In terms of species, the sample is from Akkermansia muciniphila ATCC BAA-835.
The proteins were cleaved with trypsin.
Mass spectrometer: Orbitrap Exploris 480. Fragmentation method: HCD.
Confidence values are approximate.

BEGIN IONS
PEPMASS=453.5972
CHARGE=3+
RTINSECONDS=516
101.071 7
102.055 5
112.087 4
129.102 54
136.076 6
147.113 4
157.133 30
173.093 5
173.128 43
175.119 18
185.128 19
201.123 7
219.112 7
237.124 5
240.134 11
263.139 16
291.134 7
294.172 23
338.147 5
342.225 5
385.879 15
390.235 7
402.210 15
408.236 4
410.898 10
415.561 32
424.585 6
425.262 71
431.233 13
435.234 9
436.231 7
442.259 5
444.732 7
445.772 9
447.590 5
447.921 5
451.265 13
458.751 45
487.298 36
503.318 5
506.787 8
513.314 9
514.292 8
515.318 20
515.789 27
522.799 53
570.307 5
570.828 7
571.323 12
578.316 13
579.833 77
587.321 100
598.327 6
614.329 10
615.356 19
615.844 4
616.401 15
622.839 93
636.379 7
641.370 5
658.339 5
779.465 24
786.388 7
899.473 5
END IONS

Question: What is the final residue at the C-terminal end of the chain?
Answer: K (lysine).

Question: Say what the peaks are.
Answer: {"147.113": "y1", "451.265": "y7^2", "515.318": "y8^2", "579.833": "y9^2", "636.379": "y10^2", "424.585": "y10^3", "201.123": "b2", "129.102": "y1-18", "442.259": "y7-18^2", "570.828": "y9-18^2", "571.323": "y9-17^2", "598.327": "b10-17^2", "173.128": "a2", "447.590": "parent-18^3", "447.921": "parent-17^3", "102.055": "Imm-E", "112.087": "Imm-R-17"}

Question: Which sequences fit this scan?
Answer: {"SLEKEREALRK": 0.99}
Probably mixed in: KYLLKDK (2+), giving y3 390.235, y4 503.318, y5 616.401, y6 779.465